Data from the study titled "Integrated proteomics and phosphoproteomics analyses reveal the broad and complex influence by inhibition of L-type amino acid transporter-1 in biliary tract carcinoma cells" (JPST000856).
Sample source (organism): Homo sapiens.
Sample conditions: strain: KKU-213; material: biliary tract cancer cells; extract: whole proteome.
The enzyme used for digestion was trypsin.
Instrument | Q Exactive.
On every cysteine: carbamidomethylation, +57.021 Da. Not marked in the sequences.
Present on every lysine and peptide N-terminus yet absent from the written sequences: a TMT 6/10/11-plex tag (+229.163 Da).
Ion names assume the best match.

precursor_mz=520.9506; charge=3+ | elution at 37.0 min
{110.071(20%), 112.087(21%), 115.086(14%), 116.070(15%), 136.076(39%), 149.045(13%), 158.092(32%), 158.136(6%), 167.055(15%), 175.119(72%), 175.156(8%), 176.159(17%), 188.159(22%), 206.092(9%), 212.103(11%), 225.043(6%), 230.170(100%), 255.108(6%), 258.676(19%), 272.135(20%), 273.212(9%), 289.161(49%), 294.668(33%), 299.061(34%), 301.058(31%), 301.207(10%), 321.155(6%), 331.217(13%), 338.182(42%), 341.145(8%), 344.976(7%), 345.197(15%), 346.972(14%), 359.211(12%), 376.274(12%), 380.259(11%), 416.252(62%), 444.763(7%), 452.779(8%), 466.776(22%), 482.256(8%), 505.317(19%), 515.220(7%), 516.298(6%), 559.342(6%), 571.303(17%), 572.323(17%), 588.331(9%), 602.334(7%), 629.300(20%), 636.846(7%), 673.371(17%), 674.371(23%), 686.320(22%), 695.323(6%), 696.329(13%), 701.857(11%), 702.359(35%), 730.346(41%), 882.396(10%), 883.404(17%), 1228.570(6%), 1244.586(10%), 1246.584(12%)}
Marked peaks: y(1) = 175.119, y(2) = 289.161, y(5) = 629.300, y(6) = 730.346, b(1) = 359.211, b(3)(2+) = 416.252, b(4)(2+) = 466.776, b(6)(2+) = 572.323, b(7)(2+) = 636.846, y(1)-17 = 158.092, y(2)-17 = 272.135, y(4)-17 = 515.220, a(1) = 331.217, internal PNE = 341.145, imm(R-17) = 112.087, intact tag = 230.170
Candidate: EKDTPNENR, 0.99
Modifications: only the fixed ones | Bonds covered: 6 of 8 | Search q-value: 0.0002 | From protein: Polycomb protein SUZ12 (SUZ12, Q15022) | Species: Homo sapiens | Neutral mass: 1559.830 Da | Order not fixed by the main ion series: K2-D3, P5-N6